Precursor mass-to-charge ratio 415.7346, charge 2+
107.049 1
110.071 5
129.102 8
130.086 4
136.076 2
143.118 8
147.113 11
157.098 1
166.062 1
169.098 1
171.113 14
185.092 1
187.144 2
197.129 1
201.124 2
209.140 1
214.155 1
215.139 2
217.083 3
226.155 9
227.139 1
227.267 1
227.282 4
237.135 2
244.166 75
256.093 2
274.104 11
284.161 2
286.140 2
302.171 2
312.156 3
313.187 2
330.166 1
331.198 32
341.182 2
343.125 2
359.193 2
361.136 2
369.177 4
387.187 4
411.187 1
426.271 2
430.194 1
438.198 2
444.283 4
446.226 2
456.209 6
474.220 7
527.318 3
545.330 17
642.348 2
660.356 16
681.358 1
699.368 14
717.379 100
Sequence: IGDTLSPK
ID confidence: secure, 99%
Elemental formula: C36H63N9O13 | Calculated monoisotopic mass: 829.4545 Da | Precursor error: +0.1 ppm | Matched intensity: 89% | Bond coverage: 7 of 7 | Specificity: one end was not made by the enzyme
What each peak is:
| m/z | ion |
|---|---|
| 129.102 | y1-18 |
| 130.086 | y1-17 |
| 143.118 | a2 |
| 147.113 | y1 |
| 157.098 | int(SP-28) |
| 171.113 | b2 |
| 185.092 | int(SP) |
| 187.144 | int(TL-28) |
| 197.129 | int(TL-18) |
| 201.124 | int(LS) |
| 215.139 | int(TL) |
| 217.083 | int(DT) |
| 226.155 | y2-18 |
| 227.139 | y2-17 |
| 244.166 | y2 |
| 256.093 | int(GDT-18) |
| 274.104 | int(GDT) |
| 284.161 | int(TLS-18) |
| 286.140 | b3 |
| 302.171 | int(TLS) |
| 312.156 | int(DTL-18) |
| 313.187 | y3-18 |
| 330.166 | int(DTL) |
| 331.198 | y3 |
| 359.193 | y7^2 |
| 369.177 | b4-18 |
| 387.187 | b4 |
| 426.271 | y4-18 |
| 444.283 | y4 |
| 527.318 | y5-18 |
| 545.330 | y5 |
| 642.348 | y6-18 |
| 660.356 | y6 |
| 699.368 | y7-18 |
| 717.379 | y7 |

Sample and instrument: Enzymatic digestion was performed using trypsin. For these spectra the fragmentation method was HCD.